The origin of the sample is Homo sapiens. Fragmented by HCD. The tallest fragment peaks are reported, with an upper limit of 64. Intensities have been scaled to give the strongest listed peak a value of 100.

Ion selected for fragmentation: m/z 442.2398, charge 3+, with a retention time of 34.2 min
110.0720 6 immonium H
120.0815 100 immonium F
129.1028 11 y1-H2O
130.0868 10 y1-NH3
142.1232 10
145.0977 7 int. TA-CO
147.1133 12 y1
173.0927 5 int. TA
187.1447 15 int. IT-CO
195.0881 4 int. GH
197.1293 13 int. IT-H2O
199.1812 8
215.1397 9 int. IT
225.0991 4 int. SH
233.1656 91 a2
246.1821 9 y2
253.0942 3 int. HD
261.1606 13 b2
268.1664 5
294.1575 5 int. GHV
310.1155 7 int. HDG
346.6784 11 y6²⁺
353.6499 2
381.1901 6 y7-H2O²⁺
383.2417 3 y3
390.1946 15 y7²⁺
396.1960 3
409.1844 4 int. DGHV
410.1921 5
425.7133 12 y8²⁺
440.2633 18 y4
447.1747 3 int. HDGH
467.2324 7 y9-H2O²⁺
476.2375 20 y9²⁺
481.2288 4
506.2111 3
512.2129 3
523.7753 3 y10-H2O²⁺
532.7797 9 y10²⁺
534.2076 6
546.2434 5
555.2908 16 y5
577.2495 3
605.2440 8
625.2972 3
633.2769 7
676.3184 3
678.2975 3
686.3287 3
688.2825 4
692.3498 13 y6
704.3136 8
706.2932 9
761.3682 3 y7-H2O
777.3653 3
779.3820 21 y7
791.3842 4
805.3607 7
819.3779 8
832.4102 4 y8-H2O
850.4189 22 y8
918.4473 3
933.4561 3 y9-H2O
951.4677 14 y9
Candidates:
- FIITASHDGHVK (prob. 99%)
Monoisotopic mass: 1323.6935 Da
Precursor mass error: +3.0 ppm
From protein: Peptidylprolyl isomerase domain and WD repeat-containing protein 1 (PPWD1, Q96BP3)
Residues the ladder does not order: F1-I2